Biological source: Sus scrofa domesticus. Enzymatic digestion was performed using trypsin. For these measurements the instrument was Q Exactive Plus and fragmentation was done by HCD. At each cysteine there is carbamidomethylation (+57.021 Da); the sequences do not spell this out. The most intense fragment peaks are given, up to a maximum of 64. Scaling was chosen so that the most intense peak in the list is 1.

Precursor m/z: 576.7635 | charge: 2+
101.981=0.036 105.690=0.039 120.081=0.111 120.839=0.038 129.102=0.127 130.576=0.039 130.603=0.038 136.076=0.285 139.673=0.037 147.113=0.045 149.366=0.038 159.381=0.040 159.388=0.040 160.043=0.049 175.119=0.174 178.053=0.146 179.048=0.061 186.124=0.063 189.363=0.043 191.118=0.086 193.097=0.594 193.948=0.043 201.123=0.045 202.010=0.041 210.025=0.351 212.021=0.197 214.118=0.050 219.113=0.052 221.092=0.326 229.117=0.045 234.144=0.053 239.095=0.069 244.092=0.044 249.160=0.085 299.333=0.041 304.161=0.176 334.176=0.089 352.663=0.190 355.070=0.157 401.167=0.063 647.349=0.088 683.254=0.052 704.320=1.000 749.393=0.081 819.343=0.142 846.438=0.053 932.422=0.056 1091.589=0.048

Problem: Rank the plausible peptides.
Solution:
1) GYLDPSTDER | high

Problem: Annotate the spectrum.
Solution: 175.119 y1, 304.161 y2, 704.320 y6, 352.663 y6^2+, 819.343 y7, 932.422 y8, 221.092 b2, 334.176 b3, 193.097 a2, 201.123 int. LD-CO, 229.117 int. LD, 401.167 int. DPST, 136.076 immonium Y

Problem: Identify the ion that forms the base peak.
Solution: That's y6 at m/z 704.320, in other words the last 6 residues (PSTDER), charge 1+.

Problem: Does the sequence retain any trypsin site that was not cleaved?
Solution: No missed cleavages.

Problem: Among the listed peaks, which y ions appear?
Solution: y1, y2, y6, y7 and y8.